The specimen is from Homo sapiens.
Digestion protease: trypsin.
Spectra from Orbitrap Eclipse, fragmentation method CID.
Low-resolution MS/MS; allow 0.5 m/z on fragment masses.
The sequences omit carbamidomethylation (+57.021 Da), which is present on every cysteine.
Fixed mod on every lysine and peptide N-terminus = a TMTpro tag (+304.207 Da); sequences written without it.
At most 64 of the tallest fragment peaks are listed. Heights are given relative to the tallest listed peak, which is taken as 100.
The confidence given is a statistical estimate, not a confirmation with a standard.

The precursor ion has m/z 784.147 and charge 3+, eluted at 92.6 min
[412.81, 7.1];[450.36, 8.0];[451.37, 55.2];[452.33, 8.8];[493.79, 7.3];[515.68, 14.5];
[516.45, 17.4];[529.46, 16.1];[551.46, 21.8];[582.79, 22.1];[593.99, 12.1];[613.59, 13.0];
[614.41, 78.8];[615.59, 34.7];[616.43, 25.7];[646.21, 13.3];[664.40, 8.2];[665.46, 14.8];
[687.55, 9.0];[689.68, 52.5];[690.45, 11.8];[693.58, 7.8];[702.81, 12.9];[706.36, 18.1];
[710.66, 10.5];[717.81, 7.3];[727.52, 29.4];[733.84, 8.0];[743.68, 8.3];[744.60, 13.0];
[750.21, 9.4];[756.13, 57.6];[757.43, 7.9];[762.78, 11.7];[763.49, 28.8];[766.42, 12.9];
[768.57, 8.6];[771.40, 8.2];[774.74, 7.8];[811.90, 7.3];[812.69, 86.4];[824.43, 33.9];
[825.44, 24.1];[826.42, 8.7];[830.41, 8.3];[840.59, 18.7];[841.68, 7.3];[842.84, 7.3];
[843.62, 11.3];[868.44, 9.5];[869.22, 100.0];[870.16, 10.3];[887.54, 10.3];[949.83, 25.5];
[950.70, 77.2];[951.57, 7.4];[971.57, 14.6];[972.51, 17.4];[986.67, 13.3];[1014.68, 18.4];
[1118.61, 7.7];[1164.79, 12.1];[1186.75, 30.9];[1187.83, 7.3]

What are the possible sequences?
IEQVIVAEPGAVLLYK (0.99)

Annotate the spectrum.
y1 451.37 | y2 614.41 | y3 727.52 | y4 840.59 | y8 1164.79 | y8++ 582.79 | b5 887.54 | b6 986.67 | b8 1186.75 | b8++ 593.99 | b11++ 706.36 | b12++ 756.13 | b13++ 812.69 | b14++ 869.22 | b15++ 950.70 | b4-NH3 757.43 | b2-H2O or b7++ 529.46 | y1 M+1 452.33 | y2 M+1 615.59 | y4 M+1 841.68 | b8 M+1 1187.83